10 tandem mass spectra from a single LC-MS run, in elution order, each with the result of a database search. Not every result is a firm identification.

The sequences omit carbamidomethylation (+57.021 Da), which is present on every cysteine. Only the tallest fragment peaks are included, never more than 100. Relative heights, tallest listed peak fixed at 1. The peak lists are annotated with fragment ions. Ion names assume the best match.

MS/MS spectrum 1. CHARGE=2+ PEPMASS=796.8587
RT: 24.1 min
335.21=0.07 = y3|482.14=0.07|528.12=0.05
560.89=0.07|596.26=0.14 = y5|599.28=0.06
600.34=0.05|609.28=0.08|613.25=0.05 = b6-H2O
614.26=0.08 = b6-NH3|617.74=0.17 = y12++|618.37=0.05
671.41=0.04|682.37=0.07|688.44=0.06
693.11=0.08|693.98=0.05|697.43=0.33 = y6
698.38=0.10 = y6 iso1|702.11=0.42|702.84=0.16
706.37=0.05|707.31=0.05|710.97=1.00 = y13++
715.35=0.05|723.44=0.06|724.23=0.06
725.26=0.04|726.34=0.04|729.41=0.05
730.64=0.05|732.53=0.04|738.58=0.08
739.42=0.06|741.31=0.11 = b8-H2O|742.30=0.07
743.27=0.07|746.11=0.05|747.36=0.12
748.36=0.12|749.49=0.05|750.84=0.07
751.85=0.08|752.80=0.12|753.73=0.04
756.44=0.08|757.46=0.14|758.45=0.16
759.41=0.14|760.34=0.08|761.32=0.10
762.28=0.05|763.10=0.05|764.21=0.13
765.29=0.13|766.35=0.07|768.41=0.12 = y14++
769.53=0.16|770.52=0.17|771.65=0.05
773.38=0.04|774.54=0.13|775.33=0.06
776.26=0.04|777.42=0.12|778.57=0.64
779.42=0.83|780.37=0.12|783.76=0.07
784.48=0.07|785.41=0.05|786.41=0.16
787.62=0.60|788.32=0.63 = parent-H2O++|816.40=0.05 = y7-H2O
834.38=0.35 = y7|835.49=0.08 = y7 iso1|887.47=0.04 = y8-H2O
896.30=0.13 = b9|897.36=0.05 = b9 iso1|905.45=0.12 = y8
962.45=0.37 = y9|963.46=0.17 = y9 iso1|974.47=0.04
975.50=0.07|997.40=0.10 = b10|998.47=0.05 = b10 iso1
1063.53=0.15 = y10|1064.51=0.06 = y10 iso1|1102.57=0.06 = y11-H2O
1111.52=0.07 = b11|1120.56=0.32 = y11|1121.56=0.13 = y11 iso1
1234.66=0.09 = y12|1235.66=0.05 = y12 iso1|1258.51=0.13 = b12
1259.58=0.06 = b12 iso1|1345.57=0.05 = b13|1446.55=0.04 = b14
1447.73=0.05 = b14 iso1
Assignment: GDWNGTGAHTNFSTK (secure)
Calculated monoisotopic mass: 1591.7015 Da
Precursor neutral mass: 1591.703 Da

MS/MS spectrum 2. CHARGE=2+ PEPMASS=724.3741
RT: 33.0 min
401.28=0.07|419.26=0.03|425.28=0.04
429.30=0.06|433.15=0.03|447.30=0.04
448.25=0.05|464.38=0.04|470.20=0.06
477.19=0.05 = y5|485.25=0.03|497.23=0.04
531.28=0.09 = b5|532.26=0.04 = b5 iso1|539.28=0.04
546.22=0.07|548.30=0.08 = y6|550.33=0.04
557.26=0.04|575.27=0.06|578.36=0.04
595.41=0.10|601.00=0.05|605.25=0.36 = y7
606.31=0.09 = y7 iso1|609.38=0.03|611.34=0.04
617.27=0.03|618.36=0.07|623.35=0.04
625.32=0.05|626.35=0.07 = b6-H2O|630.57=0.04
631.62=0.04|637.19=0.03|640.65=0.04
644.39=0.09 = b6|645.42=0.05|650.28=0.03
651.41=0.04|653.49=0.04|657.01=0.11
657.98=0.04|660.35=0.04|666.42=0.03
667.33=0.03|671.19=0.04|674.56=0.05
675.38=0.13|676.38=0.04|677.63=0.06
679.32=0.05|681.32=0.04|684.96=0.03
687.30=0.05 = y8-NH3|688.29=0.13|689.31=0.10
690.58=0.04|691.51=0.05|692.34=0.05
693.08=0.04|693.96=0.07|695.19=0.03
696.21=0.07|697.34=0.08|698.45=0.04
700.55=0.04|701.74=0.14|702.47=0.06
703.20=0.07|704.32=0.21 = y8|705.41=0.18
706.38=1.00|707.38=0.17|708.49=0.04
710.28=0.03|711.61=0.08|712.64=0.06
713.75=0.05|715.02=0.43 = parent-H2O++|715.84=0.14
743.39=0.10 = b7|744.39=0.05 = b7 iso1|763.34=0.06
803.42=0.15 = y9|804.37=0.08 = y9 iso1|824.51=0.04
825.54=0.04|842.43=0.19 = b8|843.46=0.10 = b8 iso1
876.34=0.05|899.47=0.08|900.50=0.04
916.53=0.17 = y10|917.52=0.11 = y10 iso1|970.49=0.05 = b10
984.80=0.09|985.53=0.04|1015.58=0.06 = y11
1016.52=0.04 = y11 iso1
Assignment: SDTQVLVVGADAGSK as its M+1 isotope (secure)
Calculated monoisotopic mass: 1445.7362 Da
Precursor neutral mass: 1446.734 Da (M+1 peak)

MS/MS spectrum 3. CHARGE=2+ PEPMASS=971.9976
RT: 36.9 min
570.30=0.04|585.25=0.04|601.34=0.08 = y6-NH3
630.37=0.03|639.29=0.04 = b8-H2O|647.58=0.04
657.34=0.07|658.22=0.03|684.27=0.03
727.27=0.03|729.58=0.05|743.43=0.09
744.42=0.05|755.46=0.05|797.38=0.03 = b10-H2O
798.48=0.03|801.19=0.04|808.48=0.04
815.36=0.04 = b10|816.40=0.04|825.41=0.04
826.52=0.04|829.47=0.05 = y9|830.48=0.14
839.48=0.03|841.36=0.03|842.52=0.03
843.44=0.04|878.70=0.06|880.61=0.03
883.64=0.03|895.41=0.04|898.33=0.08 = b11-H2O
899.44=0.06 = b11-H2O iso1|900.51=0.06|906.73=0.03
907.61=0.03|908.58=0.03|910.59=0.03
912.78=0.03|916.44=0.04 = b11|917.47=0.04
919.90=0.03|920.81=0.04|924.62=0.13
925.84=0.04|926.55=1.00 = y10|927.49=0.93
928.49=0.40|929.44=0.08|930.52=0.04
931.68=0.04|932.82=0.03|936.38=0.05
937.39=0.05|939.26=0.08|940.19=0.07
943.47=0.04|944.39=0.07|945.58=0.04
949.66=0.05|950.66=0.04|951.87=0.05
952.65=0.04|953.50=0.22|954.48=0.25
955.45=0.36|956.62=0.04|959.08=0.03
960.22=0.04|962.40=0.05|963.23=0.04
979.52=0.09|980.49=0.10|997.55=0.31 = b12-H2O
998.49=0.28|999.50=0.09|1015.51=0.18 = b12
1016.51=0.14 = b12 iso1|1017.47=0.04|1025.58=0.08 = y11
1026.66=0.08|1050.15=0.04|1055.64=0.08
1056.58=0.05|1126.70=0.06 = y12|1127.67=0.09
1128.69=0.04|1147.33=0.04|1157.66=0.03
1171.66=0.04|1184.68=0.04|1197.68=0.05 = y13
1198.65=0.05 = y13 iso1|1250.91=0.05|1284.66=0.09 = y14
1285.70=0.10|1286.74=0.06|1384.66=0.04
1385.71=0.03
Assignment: SPASSGAVSATVPPGGAAMAVR as its M+2 isotope (probable)
Calculated monoisotopic mass: 1939.9786 Da
Precursor neutral mass: 1941.981 Da (M+2 peak)

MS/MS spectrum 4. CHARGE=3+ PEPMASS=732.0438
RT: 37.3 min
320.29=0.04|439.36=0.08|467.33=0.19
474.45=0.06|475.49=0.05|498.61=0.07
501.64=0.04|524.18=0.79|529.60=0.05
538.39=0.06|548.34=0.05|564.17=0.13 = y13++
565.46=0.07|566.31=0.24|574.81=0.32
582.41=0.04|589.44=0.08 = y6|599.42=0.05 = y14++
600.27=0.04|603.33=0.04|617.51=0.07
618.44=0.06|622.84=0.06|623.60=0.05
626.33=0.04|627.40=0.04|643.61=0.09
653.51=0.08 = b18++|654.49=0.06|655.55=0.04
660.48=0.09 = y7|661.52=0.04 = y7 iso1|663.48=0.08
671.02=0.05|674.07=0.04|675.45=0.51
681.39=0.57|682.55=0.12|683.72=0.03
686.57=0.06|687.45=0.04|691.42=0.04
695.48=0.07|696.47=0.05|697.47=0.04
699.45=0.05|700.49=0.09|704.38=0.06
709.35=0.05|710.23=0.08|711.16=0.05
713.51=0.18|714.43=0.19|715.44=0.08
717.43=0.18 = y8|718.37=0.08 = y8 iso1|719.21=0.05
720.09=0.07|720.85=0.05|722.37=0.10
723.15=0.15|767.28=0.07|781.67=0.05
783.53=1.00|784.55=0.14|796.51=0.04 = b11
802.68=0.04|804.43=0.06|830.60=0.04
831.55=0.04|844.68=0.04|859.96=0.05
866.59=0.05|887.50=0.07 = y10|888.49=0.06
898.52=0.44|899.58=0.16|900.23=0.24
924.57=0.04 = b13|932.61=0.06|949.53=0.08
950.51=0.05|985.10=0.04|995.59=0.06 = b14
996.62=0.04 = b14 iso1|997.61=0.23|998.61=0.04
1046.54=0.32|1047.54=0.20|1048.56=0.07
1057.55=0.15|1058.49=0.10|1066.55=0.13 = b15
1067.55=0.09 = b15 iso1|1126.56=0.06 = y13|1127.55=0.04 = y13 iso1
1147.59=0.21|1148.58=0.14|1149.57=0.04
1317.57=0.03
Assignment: AVGAAGAGVAAGAAAPAAGLGADGGANR as its M+2 isotope (probable)
Calculated monoisotopic mass: 2191.1094 Da
Precursor neutral mass: 2193.110 Da (M+2 peak)

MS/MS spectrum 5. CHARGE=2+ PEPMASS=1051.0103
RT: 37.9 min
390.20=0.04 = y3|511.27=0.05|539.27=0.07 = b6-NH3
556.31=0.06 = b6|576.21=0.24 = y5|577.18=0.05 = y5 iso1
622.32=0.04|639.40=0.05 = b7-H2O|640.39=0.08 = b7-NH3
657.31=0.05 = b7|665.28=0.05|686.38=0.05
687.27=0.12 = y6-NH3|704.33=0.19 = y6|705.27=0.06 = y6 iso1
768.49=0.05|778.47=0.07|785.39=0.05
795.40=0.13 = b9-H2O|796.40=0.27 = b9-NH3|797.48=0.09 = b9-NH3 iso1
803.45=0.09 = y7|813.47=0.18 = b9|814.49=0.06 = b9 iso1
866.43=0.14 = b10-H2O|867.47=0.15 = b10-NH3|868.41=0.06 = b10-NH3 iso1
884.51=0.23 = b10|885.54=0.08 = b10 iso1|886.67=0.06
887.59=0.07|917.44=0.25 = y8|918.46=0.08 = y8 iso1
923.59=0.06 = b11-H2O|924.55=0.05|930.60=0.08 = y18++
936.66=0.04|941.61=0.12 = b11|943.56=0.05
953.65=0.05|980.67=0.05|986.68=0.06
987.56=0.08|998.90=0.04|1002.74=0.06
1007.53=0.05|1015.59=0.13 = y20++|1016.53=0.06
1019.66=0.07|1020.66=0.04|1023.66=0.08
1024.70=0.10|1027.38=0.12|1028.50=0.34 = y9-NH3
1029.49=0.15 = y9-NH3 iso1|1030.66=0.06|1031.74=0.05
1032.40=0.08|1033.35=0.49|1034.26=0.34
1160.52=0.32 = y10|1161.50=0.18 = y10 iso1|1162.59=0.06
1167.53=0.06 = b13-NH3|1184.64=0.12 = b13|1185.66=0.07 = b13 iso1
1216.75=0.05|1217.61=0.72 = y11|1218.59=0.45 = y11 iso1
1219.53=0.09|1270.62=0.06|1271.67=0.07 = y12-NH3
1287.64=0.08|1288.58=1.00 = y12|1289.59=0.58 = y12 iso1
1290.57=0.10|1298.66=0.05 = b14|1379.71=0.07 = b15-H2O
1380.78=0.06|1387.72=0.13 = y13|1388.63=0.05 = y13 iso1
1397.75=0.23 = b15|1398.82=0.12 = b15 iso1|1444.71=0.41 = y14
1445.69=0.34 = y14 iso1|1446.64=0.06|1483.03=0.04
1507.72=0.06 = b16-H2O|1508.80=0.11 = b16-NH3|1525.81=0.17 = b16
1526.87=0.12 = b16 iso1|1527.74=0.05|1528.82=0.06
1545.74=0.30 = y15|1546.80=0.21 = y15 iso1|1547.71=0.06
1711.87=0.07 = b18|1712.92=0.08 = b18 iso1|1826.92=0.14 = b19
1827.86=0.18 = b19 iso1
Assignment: AGISNLTGVAGN[+0.9840]QNVQGEDQK (uncertain) / AGISNLTGVAGNQ[+0.9840]NVQGEDQK (uncertain)
The fragments leave the site open.
Precursor neutral mass: 2100.006 Da

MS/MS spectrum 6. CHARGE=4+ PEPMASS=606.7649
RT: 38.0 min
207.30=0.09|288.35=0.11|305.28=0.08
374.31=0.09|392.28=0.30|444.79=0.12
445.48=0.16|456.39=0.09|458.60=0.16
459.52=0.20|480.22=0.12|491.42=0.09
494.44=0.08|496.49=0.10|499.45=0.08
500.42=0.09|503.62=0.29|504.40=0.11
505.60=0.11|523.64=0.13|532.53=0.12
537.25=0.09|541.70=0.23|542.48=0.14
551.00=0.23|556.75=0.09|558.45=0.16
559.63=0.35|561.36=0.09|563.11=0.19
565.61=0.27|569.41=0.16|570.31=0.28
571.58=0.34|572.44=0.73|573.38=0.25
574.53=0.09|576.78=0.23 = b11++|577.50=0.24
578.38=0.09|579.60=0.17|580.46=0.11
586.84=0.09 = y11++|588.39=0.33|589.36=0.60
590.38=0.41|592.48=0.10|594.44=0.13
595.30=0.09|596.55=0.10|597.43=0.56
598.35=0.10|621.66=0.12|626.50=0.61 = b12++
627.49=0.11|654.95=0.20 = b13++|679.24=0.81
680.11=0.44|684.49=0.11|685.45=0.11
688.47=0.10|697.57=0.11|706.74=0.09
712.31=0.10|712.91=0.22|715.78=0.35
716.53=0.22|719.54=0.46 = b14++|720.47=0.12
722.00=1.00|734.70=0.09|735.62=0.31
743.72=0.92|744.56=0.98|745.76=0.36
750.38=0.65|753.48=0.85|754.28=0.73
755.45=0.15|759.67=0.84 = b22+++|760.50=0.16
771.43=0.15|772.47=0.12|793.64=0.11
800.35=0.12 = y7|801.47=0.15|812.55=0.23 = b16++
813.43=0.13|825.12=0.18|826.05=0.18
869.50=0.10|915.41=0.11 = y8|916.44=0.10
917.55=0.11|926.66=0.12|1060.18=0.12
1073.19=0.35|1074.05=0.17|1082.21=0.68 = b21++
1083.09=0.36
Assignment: KGGHEWDAEAAVGEADGEDHTLE as its M+1 isotope (secure)
Calculated monoisotopic mass: 2422.0309 Da
Precursor neutral mass: 2423.030 Da (M+1 peak)

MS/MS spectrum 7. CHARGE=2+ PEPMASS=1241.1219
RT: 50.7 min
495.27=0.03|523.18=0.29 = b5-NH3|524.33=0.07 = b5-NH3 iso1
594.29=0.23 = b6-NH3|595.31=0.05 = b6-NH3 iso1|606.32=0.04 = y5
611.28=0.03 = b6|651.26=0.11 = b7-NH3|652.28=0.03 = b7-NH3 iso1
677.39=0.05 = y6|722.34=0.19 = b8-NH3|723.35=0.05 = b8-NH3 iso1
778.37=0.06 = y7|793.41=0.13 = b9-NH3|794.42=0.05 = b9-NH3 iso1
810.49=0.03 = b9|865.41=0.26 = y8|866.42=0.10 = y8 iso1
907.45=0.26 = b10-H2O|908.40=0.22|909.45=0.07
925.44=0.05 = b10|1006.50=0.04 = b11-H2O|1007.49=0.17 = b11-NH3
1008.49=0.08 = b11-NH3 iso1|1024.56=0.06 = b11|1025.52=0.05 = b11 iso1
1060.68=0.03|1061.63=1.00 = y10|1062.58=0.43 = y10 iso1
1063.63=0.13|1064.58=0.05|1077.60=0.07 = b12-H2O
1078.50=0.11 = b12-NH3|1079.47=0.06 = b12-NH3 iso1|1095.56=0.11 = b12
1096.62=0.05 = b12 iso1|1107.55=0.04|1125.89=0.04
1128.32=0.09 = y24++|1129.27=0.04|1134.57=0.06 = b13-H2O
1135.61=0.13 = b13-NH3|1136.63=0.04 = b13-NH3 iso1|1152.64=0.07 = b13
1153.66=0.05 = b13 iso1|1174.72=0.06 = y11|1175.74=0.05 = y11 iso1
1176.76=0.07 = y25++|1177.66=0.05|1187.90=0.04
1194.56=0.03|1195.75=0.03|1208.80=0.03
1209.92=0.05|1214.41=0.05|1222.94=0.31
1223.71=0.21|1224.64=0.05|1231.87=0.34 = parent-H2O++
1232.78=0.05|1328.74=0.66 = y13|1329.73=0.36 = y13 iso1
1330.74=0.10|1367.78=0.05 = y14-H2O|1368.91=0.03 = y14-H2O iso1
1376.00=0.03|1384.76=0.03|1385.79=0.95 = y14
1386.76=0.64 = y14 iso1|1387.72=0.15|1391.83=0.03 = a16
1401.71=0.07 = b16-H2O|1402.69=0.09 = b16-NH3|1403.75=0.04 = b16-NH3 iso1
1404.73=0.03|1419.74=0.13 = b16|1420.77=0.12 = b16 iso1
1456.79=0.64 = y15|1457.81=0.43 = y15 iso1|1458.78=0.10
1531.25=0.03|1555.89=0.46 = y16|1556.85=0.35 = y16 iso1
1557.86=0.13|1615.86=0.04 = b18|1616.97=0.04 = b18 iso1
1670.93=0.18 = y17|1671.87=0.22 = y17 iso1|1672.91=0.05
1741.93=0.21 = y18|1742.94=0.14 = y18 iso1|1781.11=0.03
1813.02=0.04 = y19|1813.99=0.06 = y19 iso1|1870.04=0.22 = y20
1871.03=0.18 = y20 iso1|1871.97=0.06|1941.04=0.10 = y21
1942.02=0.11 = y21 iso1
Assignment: QPGAWAGAADVAGPGLPVSTAQMTAR as its M+1 isotope (secure)
Calculated monoisotopic mass: 2479.2278 Da
Precursor neutral mass: 2480.229 Da (M+1 peak)

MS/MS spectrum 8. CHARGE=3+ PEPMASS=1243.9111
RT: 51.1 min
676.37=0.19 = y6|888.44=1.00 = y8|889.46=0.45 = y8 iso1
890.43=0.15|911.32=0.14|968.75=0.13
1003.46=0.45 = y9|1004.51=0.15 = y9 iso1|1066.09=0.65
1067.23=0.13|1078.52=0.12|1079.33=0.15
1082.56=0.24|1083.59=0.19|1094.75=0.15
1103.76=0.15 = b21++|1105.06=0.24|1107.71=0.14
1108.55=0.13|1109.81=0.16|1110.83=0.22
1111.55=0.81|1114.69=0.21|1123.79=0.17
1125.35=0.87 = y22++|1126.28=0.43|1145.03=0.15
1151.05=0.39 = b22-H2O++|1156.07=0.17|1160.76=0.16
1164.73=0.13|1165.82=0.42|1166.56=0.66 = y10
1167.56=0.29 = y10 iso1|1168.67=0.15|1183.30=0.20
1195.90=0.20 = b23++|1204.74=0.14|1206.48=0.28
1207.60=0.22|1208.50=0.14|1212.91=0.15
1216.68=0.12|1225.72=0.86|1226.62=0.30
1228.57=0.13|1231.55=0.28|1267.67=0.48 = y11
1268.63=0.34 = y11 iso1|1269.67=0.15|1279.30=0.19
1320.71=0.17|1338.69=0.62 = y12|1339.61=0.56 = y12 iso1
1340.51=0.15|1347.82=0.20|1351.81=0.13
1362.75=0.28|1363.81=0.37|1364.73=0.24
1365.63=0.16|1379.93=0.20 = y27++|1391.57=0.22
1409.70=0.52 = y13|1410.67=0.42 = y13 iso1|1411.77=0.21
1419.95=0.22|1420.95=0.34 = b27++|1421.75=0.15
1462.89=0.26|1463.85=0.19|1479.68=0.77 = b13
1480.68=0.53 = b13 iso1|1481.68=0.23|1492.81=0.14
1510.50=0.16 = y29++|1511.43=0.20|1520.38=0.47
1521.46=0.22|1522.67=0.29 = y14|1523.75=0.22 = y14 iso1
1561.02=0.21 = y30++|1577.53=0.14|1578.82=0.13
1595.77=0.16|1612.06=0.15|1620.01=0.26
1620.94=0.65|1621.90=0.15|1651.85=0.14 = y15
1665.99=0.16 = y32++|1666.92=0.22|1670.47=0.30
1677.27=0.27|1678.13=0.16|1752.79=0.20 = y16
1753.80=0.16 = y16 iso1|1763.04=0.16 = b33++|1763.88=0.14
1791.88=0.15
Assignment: YAYPITCTGHTVDPATGAVTELAATYDPDHYTAGK as its M+2 isotope (secure)
Calculated monoisotopic mass: 3726.7148 Da
Precursor neutral mass: 3728.711 Da (M+2 peak)

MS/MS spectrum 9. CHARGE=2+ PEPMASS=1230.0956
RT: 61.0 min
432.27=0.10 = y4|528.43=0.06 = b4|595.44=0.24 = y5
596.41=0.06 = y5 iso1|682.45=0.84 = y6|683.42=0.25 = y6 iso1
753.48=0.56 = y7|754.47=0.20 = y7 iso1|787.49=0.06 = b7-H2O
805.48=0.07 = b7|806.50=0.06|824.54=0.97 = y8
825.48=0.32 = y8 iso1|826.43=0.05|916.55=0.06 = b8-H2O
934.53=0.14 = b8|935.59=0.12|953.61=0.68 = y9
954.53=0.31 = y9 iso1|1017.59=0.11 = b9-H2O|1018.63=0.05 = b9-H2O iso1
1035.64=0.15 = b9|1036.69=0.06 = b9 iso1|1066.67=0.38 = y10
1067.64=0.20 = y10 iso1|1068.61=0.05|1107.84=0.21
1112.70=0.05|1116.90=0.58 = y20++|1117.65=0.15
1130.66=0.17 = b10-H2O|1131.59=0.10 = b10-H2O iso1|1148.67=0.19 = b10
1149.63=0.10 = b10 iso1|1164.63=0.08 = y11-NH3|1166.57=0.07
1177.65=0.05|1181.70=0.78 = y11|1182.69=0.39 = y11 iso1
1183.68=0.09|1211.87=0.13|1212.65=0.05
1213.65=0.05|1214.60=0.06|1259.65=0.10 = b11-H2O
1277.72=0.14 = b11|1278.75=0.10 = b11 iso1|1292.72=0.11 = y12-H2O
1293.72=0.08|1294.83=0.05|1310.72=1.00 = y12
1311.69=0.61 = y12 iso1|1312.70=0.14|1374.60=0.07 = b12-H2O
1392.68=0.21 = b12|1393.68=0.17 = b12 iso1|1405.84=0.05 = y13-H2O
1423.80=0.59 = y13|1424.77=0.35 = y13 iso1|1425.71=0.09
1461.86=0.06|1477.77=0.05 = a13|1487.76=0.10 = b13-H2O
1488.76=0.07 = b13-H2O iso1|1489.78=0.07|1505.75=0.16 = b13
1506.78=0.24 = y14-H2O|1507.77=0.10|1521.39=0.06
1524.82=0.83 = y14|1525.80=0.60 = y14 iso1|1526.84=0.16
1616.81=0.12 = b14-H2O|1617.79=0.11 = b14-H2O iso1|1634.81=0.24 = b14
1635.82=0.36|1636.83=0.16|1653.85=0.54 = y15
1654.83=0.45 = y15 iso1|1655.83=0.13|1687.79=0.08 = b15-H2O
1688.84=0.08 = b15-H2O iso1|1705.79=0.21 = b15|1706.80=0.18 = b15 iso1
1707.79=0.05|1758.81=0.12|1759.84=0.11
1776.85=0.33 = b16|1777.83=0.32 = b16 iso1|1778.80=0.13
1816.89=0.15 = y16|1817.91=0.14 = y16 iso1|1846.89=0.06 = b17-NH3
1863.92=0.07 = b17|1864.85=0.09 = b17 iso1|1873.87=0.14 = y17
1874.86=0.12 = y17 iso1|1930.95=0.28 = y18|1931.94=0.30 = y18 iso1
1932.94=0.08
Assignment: LLWDGGYETLEDLEAASYSGLR as its M+1 isotope (secure)
Calculated monoisotopic mass: 2457.1700 Da
Precursor neutral mass: 2458.177 Da (M+1 peak)

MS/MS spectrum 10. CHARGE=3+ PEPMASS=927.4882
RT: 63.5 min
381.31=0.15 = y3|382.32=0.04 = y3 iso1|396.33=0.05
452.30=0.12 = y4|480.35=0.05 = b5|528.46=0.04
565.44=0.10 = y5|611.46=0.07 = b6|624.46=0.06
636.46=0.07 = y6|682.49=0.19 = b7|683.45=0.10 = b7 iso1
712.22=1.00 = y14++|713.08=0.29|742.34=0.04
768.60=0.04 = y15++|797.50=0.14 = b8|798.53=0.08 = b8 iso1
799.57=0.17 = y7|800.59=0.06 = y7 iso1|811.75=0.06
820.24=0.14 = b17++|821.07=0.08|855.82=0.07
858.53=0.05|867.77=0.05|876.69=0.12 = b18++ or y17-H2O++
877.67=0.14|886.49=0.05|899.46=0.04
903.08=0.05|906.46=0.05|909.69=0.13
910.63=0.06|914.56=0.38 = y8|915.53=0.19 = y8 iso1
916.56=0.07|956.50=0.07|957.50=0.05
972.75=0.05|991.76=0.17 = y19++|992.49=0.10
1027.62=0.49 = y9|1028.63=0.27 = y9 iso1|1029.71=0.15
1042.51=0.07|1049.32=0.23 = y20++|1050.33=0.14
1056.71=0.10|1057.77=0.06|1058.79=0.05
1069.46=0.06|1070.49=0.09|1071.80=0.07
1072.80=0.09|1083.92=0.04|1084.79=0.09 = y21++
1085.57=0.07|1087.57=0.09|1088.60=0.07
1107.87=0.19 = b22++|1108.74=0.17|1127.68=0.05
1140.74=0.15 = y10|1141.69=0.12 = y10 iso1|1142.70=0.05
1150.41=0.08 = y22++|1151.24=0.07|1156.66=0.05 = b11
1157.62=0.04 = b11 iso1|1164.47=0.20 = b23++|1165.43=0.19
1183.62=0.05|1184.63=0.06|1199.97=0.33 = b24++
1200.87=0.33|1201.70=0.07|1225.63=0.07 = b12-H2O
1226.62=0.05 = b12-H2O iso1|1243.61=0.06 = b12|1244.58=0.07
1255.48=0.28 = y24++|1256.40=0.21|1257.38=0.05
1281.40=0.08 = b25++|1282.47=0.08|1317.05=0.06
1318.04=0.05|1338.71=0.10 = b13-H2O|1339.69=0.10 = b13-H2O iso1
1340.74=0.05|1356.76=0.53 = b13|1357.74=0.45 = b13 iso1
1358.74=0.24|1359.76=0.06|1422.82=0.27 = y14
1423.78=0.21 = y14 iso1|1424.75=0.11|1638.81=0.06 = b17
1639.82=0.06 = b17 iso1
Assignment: GVLPIMADPDFSLPGGAILDYAIAYAK as its M+2 isotope (secure)
Calculated monoisotopic mass: 2777.4350 Da
Precursor neutral mass: 2779.443 Da (M+2 peak)

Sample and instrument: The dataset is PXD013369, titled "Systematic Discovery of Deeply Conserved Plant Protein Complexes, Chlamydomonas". Derived from Chlamydomonas reinhardtii. Conditions of this sample: run type: fraction series; material: whole cells; fraction: 50. Proteolysis: trypsin. For these spectra the fragmentation method was CID. Expect fragment mass errors of up to 0.5 m/z.